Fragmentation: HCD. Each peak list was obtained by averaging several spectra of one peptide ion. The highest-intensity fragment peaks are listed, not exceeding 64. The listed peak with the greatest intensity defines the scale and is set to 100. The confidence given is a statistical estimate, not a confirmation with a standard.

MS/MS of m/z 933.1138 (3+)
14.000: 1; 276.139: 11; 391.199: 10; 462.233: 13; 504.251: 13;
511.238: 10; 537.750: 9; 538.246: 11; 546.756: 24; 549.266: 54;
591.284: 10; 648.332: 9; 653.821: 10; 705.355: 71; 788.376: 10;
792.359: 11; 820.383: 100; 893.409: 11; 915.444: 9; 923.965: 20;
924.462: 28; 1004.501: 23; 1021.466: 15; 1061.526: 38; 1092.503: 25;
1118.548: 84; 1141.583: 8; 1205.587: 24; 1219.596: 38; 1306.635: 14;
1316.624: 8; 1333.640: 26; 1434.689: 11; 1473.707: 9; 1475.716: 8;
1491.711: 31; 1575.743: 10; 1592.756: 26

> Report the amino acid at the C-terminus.
Arginine, written R.

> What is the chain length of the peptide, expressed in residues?
28 residues in total.

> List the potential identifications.
M(ox)KDLSSNTQALTGTNTGGAIDGVSATDR (prob. 0.99)

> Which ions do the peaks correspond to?
b2	276.139
y3	391.199
y4	462.233
b4	504.251
b9(2+)	511.238
b10-18(2+)	537.750
b10-17(2+)	538.246
b10(2+)	546.756
y5	549.266
b5	591.284
y6	648.332
b12(2+)	653.821
y7	705.355
y17-17(2+)	788.376
b7	792.359
y8	820.383
b8	893.409
y10	1004.501
b9	1021.466
y11	1061.526
b10	1092.503
y12	1118.548
b11-64	1141.583
b11	1205.587
y13	1219.596
b12	1306.635
y14-17	1316.624
y14	1333.640
y15	1434.689
y16-18	1473.707
y16	1491.711
y17-17	1575.743
y17	1592.756

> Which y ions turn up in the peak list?
y3, y4, y5, y6, y7, y8, y10, y11, y12, y13, y14, y15, y16 and y17.